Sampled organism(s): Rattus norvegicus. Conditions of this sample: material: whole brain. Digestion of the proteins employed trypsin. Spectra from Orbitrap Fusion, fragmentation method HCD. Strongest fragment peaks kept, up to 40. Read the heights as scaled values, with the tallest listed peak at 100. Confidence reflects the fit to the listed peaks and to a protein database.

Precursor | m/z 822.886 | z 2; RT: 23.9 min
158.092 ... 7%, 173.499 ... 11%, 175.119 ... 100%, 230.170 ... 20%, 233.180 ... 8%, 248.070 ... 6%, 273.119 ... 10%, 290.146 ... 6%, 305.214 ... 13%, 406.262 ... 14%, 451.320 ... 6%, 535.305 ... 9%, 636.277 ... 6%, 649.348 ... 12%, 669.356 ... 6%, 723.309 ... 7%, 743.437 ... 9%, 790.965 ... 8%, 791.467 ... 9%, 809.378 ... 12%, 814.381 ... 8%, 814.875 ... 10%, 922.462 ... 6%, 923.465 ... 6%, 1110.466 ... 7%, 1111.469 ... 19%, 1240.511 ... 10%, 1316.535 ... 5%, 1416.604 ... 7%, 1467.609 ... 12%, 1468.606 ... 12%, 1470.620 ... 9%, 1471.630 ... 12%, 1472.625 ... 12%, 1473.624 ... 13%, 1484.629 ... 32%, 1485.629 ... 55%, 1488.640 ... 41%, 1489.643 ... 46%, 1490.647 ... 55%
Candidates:
1. [+304.2071]-TENC[+57.0215]LSSC[+57.0215]VDR, 0.99
Elemental formula: C58[13C]7H110N18[15N]2O25S2
Calculated mass: 1643.7568 Da
Intensity explained: 33%
Backbone bonds with an ion: 8 of 10
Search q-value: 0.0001
From protein: Mitochondrial import inner membrane translocase subunit Tim8 B (Timm8b, P62078)
Residues: 52-62
Protein's organism: Rattus norvegicus
Stretches of unproven order: S7-V9
Peaks accounted for: 158.092 [y1-NH3] | 175.119 [y1] | 273.119 [y2-NH3] | 290.146 [y2] | 305.214 [cleaved tag] | 406.262 [b1] | 535.305 [b2] | 636.277 [y5] | 649.348 [b3] | 723.309 [y6] | 809.378 [b4] | 922.462 [b5] | 923.465 [b5+i] | 1110.466 [y9]